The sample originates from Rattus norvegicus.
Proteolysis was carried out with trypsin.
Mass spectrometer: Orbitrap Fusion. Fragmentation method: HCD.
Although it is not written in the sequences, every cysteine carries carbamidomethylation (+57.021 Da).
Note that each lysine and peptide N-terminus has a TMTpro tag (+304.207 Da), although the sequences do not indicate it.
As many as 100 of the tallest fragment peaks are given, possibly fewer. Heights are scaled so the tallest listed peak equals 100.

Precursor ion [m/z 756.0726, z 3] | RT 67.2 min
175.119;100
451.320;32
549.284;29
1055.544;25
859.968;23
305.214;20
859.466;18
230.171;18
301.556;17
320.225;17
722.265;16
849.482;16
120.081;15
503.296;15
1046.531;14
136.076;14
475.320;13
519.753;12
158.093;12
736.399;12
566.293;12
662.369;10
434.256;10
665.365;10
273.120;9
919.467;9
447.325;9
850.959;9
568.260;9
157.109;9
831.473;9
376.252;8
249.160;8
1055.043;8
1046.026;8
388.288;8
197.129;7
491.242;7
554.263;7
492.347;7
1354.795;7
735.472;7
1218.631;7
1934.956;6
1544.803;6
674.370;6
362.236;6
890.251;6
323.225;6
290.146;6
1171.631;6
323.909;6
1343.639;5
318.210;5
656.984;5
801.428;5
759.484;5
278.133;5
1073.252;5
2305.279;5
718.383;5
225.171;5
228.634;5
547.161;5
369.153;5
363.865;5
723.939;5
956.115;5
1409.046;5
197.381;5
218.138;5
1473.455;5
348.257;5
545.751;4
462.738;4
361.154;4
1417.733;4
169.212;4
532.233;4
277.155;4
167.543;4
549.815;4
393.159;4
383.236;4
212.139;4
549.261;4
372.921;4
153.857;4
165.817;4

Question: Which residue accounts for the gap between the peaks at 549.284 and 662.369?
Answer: gap=113.085; residue=leucine or isoleucine (L/I); residue mass=113.084

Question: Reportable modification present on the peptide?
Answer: No modifications to list.

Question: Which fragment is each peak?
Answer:
immonium Y	136.076
y_1-H2O	157.109
y_1-NH3	158.093
y_1	175.119
y_2-NH3	273.120
y_2	290.146
whole tag	305.214
b_1	434.256
y_8++	503.296
y_4-NH3	549.261
b_2	549.284
y_4	566.293
b_3	662.369
y_5	665.365
y_11++	674.370
y_6-H2O	718.383
y_6	736.399
b_11++	801.428
y_7-H2O	831.473
y_7	849.482
b_12++	850.959
y_14++	859.466
y_14++ iso1	859.968
b_5	919.467
b_9	1417.733

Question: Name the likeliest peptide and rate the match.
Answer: EDLQELNDRLAVYIDR (prob. 0.99)

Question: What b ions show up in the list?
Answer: b1, b2, b3, b5, b9, b11 and b12.

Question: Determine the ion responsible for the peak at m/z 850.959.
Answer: The signal at m/z 850.959 corresponds to b_12++, namely the first 12 residues (EDLQELNDRLAV), charge 2+.